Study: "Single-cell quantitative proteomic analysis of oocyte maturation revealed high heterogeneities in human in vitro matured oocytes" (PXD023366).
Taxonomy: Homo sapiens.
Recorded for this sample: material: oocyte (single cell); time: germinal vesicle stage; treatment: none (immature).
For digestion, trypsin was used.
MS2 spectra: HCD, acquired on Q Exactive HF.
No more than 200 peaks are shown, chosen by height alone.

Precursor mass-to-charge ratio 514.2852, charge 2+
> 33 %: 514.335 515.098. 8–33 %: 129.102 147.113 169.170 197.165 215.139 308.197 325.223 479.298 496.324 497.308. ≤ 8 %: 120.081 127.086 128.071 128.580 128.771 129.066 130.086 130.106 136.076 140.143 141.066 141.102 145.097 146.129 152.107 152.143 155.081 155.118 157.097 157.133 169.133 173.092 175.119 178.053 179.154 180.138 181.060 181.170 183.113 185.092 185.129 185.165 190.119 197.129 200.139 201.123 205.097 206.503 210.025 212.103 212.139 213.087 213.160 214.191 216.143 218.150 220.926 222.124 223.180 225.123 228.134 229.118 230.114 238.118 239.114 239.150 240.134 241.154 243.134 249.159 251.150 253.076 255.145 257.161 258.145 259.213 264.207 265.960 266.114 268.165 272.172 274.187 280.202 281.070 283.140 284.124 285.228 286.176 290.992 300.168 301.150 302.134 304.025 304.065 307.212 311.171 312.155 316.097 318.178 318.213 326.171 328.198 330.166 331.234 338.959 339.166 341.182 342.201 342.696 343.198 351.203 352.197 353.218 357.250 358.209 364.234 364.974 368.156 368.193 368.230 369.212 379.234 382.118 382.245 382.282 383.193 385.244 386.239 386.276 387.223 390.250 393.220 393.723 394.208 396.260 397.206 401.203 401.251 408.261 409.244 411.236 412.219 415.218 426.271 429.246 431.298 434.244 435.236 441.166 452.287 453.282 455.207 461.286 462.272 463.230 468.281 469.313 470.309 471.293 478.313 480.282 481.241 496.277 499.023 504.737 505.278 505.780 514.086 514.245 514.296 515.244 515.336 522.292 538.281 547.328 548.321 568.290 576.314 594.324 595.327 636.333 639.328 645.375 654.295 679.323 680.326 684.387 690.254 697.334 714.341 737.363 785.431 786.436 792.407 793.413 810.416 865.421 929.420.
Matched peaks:
| m/z | ion |
|---|---|
| 129.102 | y1-H2O+ |
| 215.139 | a2+ |
| 147.113 | y1+ |
| 130.086 | y1-NH3+ |
| 505.278 | precursor-H2O++ |
| 218.150 | y2+ |
| 393.220 | y7++ |
| 547.328 | y5+ |
| 785.431 | y7+ |
| 679.323 | b6-H2O+ |
| 342.696 | y6++ |
| 463.230 | b4-H2O+ |
| 684.387 | y6+ |
| 792.407 | b7-H2O+ |
| 434.244 | y4+ |
| 243.134 | b2+ |
| 505.780 | precursor-H2O++ M+1 |
| 225.123 | b2-H2O+ |
| 576.314 | b5-H2O+ |
| 201.123 | y2-NH3+ |
| 393.723 | y7++ M+1 |
| 200.139 | y2-H2O+ |
| 786.436 | y7+ M+1 |
| 680.326 | b6-H2O+ M+1 |
| 697.334 | b6+ |
| 331.234 | y3+ |
| 130.106 | y1-H2O+ M+1 |
| 481.241 | b4+ |
| 326.171 | b3-H2O+ |
| 216.143 | a2+ M+1 |
| 343.198 | y6++ M+1 |
| 793.413 | b7-H2O+ M+1 |
| 810.416 | b7+ |
| 594.324 | b5+ |
First choice: ELTHLCLAK, strong
Mods: none
Chemical formula: C45H78N12O13S
Error: +2.6 ppm
Backbone bonds with an ion: 7 of 8
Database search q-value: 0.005
Source protein: NACHT, LRR and PYD domains-containing protein 2 (NLRP2, Q9NX02)
Residues: 869-877
Species: Homo sapiens
Precursor neutral mass: 1026.556 Da
Residues whose order the peaks leave open: E1-L2